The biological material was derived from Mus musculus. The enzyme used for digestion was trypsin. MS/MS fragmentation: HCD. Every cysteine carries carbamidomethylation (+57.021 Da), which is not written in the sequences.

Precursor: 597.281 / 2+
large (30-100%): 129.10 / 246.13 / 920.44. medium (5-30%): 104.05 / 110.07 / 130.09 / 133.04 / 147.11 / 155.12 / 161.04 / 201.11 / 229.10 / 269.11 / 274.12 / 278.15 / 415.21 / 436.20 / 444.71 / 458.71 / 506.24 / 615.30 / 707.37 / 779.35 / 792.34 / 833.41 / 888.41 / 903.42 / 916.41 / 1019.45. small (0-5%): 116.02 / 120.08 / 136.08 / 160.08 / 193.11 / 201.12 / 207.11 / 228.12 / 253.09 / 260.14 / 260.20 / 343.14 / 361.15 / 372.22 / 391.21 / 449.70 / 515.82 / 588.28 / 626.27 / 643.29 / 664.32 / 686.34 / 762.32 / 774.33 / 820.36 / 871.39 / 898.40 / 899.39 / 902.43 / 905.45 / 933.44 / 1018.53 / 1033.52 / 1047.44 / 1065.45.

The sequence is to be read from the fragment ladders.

The neutral mass calculated from the precursor m/z 597.281 and charge 2+ is 1192.547 Da.

y series read C-terminus first; origin at water plus a proton (19.018):
y1 147.11: +128.09 = K
y2 278.15: +131.04 = M
y3 415.21: +137.06 = H
y5 686.34: +271.13 = a gap (could be D + R, in either order)
y6 833.41: +147.07 = F
y7 920.44: +87.03 = S
y8 1033.52: +113.08 = L/I
Subtract the last y ion from the whole peptide (MH+): 160.03 = C(+57.02)

The b series is read from the N-terminus and starts from a proton (1.007):
b2 274.12: +273.11 = a gap (could be C(+57.02) + L/I, or S + W, in either order)
b3 361.15: +87.03 = S
b5 664.32: +303.17 = a gap (could be F + R, in either order)
b6 779.35: +115.03 = D
b7 916.41: +137.06 = H
b8 1047.44: +131.03 = M
From the last b ion to the whole peptide (MH+, less water): 128.10 = K

The complement of y 686.34 lies 156.10 from b 664.32: R

The assignment is CISFRDHMK, and calculation gives its mass as 1192.548 Da. The masses do not tell L from I, so that choice is not read from the ladders.

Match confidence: almost certain, 99%
Annotation: 147.11 -> y1+, 278.15 -> y2+, 415.21 -> y3+, 686.34 -> y5+, 833.41 -> y6+, 920.44 -> y7+, 1033.52 -> y8+, 274.12 -> b2+, 361.15 -> b3+, 664.32 -> b5+, 779.35 -> b6+, 916.41 -> b7+, 458.71 -> b7++, 1047.44 -> b8+, 129.10 -> y1-H2O+, 130.09 -> y1-NH3+, 260.14 -> y2-H2O+, 902.43 -> y7-H2O+, 903.42 -> y7-NH3+, 343.14 -> b3-H2O+, 762.32 -> b6-NH3+, 898.40 -> b7-H2O+, 899.39 -> b7-NH3+, 449.70 -> b7-H2O++, 133.04 -> a1+, 246.13 -> a2+, 888.41 -> a7+, 1019.45 -> a8+, 588.28 -> p-H2O++, 201.12 -> internal-IS, 253.09 -> internal-DH, 269.11 -> internal-HM, 391.21 -> internal-SFR, 506.24 -> internal-SFRD, 104.05 -> imm(M), 110.07 -> imm(H), 120.08 -> imm(F)